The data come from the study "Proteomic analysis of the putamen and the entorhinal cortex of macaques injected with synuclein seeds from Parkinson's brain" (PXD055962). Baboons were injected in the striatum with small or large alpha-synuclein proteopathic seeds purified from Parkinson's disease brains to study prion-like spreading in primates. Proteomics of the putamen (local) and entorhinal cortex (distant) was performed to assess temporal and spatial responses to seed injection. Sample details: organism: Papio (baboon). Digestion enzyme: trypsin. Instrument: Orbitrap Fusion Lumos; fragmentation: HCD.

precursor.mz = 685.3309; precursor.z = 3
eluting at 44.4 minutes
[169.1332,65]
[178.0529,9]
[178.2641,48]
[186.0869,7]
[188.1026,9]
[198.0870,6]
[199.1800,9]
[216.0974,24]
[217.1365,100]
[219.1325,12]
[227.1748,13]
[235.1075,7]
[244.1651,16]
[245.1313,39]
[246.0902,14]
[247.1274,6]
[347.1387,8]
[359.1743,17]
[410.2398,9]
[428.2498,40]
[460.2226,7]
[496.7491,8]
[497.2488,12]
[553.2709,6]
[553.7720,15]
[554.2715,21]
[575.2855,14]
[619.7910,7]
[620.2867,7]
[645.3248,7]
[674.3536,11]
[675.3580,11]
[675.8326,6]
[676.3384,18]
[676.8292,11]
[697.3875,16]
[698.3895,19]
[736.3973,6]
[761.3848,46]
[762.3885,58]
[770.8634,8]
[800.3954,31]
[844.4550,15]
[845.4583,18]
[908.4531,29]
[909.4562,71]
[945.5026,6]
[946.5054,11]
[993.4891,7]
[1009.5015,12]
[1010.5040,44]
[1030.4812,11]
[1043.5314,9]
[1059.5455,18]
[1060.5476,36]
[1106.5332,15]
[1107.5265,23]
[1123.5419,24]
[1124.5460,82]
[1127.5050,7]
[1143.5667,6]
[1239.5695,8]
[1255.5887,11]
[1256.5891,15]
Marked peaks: 645.3248 y5, 1127.5050 y9, 770.8634 y14²⁺, 553.2709 b6-H2O, 1143.5667 b12-H2O
Ranked matches:
  LSNAQGVVSAFSTM(ox)M(ox)SVHR (uncertain, 60%)
  other (uncertain, 40%)
Measured neutral mass: 2052.971 Da